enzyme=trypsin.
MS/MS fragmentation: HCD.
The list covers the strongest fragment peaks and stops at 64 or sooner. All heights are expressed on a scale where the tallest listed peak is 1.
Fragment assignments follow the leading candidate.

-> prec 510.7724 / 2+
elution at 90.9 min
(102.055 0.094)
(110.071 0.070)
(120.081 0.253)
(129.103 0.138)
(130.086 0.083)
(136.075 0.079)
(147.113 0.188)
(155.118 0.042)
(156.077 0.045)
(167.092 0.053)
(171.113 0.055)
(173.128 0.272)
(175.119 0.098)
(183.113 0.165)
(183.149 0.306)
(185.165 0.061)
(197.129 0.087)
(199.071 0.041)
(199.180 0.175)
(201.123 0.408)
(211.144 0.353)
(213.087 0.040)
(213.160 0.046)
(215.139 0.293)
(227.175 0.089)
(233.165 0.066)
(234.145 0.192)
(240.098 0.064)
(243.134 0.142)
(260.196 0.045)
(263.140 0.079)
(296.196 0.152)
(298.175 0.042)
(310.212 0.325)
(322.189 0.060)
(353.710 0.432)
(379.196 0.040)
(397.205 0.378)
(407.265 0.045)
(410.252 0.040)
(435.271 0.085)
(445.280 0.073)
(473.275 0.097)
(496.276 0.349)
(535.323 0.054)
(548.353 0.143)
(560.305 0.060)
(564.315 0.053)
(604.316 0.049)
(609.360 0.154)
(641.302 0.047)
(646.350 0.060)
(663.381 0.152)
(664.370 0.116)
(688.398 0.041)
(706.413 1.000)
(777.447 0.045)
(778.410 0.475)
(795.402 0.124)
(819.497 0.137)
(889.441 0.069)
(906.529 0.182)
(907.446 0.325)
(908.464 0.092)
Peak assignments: 175.119 y1 | 322.189 y2 | 435.271 y3 | 548.353 y4 | 663.381 y5 | 778.410 y6 | 907.446 y7 | 243.134 b2 | 646.350 y5-17 | 889.441 y7-18 | 215.139 a2 | 102.055 immonium E | 120.081 immonium F
Putative peptide: IEDDLLFR [tentative]; alternatively IEDDLIFR [tentative]